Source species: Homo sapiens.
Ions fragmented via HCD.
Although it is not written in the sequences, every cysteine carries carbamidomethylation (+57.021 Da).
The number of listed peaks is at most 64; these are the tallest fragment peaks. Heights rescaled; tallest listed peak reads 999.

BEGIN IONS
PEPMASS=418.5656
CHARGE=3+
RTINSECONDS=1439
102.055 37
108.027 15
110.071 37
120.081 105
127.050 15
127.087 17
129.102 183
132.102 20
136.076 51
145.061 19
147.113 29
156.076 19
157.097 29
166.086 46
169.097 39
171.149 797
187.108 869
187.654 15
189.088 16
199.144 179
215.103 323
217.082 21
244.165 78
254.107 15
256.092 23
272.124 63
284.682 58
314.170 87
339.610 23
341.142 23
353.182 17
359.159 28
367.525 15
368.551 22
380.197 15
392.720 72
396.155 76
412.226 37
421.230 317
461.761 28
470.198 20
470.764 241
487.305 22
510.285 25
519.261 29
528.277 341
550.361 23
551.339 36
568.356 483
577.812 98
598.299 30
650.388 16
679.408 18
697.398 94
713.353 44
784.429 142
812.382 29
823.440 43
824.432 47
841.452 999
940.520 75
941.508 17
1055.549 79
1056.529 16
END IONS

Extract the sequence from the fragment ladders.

The precursor ion at m/z 418.5656 carries charge 3+, so its neutral mass is 1252.675 Da.

y series from the C-terminal end, starting value H2O + H+ (19.018):
y1 147.113: +128.095 = K
y2 244.165: +97.052 = P
y(n) 568.356: +324.191 = a gap that this step does not resolve
y(n) 697.398: +129.042 = E
y(n) 784.429: +87.031 = S
y(n) 841.452: +57.023 = G
y(n) 940.520: +99.068 = V
y(n) 1055.549: +115.029 = D
Going from the last y ion to the whole peptide (MH+): 198.13 = possibly V + V

The b series goes from the N-terminus, and its starting value is a proton (1.007):
b2 199.144: +198.137 = possibly V + V
b3 314.170: +115.026 = D

From these steps alone: (198.137 Da)DVGSE(324.191 Da)PK.

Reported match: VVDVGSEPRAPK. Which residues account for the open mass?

198.137 = VV (calculated 198.137)
324.191 = PRA (calculated 324.191)
Total: 1252.678 Da calculated, 1252.675 Da from the precursor.

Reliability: 0.99
Ion assignments: 102.06: E immonium, 127.05: int(GS-18), 129.10: y1-18, 145.06: int(GS), 147.11: y1, 157.10: int(VG), 169.10: int(AP), 171.15: a2, 187.11: int(VD-28), 189.09: int(SE-28), 199.14: b2, 215.10: int(VD), 217.08: int(SE), 244.17: y2, 272.12: int(DVG), 284.68: y5^2, 314.17: b3, 392.72: y7^2, 412.23: y8-18^2, 421.23: y8^2, 461.76: y9-18^2, 470.76: y9^2, 528.28: y10^2, 568.36: y5, 577.81: y11^2, 697.40: y6, 784.43: y7, 823.44: y8-18, 824.43: y8-17, 841.45: y8, 940.52: y9, 1055.55: y10